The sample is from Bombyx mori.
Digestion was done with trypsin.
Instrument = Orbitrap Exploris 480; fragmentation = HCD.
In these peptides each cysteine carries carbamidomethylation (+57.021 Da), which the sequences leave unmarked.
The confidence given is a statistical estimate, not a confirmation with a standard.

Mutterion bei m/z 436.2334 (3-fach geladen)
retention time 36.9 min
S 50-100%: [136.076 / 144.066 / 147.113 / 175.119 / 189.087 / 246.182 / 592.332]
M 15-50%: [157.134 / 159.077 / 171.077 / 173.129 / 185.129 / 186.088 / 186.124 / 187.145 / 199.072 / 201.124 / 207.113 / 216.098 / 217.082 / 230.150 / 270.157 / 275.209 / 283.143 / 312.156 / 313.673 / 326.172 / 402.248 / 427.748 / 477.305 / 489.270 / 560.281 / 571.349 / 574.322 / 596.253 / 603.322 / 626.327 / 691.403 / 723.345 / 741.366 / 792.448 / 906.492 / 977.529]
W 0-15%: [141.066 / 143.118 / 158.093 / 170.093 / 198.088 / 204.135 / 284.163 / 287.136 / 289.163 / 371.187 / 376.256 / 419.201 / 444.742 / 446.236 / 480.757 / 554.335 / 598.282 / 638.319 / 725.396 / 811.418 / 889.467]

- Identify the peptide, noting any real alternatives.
  * DTLANTVDTTKK	99%

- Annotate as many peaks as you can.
  a2	189.087
y5	592.332
y1	147.113
b2	217.082
y6	691.403
y7	792.448
y8	906.492
y4	477.305
b2-H2O	199.072
b3-H2O	312.156
y4-H2O(2+)	230.150
y9	977.529
y5-H2O	574.322
y9(2+)	489.270
y2	275.209
b6-H2O	598.282
y3	376.256
internal-ANT	287.136
y9-NH3(2+)	480.757
y8-NH3	889.467
y8-H2O(2+)	444.742